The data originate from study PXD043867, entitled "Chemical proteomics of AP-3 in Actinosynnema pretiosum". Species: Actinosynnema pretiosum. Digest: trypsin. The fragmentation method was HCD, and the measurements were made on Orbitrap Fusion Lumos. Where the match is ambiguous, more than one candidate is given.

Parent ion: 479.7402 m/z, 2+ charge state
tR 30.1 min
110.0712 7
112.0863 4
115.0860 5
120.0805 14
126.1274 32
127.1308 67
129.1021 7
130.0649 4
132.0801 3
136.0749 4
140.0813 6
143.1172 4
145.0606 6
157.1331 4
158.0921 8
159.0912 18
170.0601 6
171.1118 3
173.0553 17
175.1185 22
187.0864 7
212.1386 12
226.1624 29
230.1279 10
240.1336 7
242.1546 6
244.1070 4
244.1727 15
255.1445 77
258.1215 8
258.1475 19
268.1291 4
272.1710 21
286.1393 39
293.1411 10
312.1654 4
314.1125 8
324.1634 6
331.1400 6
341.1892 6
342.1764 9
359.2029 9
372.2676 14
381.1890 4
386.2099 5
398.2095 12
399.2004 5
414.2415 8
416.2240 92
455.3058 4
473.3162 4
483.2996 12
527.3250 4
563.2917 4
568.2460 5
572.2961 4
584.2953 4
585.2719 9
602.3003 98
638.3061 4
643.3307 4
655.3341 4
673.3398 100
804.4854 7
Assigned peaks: 175.1185 is y1 +R | 272.1710 is y2 +P | 359.2029 is y3 +S | 416.2240 is y4 +G | 602.3003 is y5 +W | 673.3398 is y6 +A | 173.0553 is b2 +DG | 286.1393 is b3 +L | 158.0921 is y1-NH3 | 255.1445 is y2-NH3 | 341.1892 is y3-H2O | 342.1764 is y3-NH3 | 398.2095 is y4-H2O | 399.2004 is y4-NH3 | 584.2953 is y5-H2O | 585.2719 is y5-NH3 | 293.1411 is y5-NH3^2 | 655.3341 is y6-H2O | 268.1291 is b3-H2O | 145.0606 is a2 | 258.1475 is a3 | 143.1172 is internal-GL-CO | 171.1118 is internal-GL | 230.1279 is internal-AW-CO | 244.1070 is internal-WG | 258.1215 is internal-AW | 331.1400 is internal-WGS | 112.0863 is imm. R-NH3 | 159.0912 is imm. W
Possible identities: {"DGLAWGSPR": "near certain"}
Modified residues: none
Chemical formula: C42H63N13O13
Precursor error: -1.0 ppm
Share of listed intensity explained: 65%
Cleavages seen: 7 of 8
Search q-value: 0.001
Organism: Actinosynnema pretiosum